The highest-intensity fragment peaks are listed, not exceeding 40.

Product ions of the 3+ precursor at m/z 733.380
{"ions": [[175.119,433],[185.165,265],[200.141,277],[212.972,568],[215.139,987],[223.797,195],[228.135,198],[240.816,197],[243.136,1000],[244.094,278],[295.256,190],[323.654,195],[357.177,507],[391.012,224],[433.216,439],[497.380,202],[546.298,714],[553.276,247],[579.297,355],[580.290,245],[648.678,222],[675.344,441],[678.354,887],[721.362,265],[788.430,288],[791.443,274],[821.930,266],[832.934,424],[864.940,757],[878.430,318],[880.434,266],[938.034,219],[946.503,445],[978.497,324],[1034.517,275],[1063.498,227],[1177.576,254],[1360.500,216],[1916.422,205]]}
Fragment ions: y1 = 175.12 | y4 = 433.22 | y5 = 546.30 | y6 = 675.34 | y7 = 788.43 | y12++ = 721.36 | y15++ = 864.94 | y17++ = 978.50 | b2 = 243.14 | b3 = 357.18 | y10-NH3++ = 580.29 | y17-CH4SO++ = 946.50 | y18-NH3++ = 1034.52 | a2 = 215.14 | int. NI-CO = 200.14 | int. NI = 228.14 | int. EN = 244.09
Likeliest peptide: IENISSLHQLQM[Oxidation]LELGSNR
ID confidence: high, 99%
Modifications: oxidation on M12; Formula: C92H156N28O32S; Monoisotopic mass: 2197.1161 Da; Backbone bonds with an ion: 9 of 18; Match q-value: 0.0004; Protein's organism: Bos taurus; Measured neutral mass: 2197.118 Da; Order not fixed by the main ion series: I1-E2, S5-L7, H8-M12, G16-N18

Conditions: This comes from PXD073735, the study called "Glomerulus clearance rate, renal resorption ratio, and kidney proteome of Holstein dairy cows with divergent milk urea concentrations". Sample source (organism): Bos taurus. Proteins were digested with trypsin. The mass spectrometer used for acquisition was Q Exactive HF.